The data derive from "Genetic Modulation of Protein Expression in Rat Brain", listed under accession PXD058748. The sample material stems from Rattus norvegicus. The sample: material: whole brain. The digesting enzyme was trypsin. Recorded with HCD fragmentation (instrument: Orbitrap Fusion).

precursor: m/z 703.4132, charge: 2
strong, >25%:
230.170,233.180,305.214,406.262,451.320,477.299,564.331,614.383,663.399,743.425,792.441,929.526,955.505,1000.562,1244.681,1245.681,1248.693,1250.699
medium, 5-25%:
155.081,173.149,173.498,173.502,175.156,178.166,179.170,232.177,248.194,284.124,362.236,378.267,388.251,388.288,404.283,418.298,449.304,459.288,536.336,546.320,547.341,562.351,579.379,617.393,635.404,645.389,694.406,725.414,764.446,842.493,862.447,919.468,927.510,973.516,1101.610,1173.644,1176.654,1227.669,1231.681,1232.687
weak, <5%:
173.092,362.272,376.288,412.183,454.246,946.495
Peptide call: [+304.2071]-TASVEYK[+304.2071]
Conf.: 0.99
PTMs: a TMTpro tag on the N-terminus and a TMTpro tag on K7
Formula: C51[13C]14H106N10[15N]4O19
Intensity explained: 59%
Cleavages seen: 6 of 6
Protein: Sphingomyelin phosphodiesterase 3 (Smpd3, O35049)
Protein positions: 206-212
Observed mass: 1404.812 Da
Stretches of unproven order: none
Interpreted peaks:
tag ion 305.214
a1 378.267
b1 406.262
a2 449.304
y1 451.320
b2-H2O 459.288
b2 477.299
a3 536.336
b3-H2O 546.320
b3 564.331
y2 614.383
a4 635.404
b4-H2O 645.389
b4 663.399
precursor-H2O++ 694.406
y3-H2O 725.414
y3 743.425
a5 764.446
b5 792.441
y4 842.493
a6 927.510
y5 929.526
b6 955.505
y6 1000.562